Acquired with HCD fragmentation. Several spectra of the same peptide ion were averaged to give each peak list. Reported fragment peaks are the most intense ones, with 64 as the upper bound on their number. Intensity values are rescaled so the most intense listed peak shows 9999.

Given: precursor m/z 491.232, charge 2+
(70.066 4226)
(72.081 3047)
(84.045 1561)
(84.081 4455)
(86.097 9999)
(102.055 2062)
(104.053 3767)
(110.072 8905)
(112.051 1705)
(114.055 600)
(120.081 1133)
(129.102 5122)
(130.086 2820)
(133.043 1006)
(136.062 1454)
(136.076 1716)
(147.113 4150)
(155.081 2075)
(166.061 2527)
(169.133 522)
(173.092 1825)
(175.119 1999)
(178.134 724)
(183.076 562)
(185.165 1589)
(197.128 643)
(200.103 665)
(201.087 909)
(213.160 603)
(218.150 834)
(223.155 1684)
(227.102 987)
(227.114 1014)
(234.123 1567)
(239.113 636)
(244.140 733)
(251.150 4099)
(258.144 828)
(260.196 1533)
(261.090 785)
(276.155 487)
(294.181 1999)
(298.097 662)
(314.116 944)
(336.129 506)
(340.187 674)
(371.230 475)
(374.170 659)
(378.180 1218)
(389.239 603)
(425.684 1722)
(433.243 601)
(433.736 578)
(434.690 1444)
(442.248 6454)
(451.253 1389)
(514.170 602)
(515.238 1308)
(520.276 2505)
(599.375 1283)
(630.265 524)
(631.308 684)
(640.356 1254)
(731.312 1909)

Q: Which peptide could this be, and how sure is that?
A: LHTDHC(cam)AK
Confidence: 0.99

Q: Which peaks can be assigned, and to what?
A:
m/z 84.081: imm. K-NH3
m/z 86.097: imm. L/I
m/z 110.072: imm. H
m/z 129.102: y1-H2O
m/z 130.086: y1-NH3
m/z 133.043: imm. C(cam)
m/z 147.113: y1
m/z 218.150: y2
m/z 223.155: a2
m/z 251.150: b2
m/z 378.180: y3
m/z 425.684: y7-H2O^2+
m/z 434.690: y7^2+
m/z 514.170: int. TDHC(cam)
m/z 515.238: y4
m/z 630.265: y5
m/z 731.312: y6

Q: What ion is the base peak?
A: The signal at m/z 86.097 corresponds to imm. L/I, namely the immonium ion of leucine or isoleucine.

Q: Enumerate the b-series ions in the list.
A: b2.

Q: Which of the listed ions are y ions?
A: y1, y2, y3, y4, y5, y6 and y7.

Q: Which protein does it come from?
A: Fructose-bisphosphate aldolase class 2 (fbaA, P0AB71), residues 107 to 114.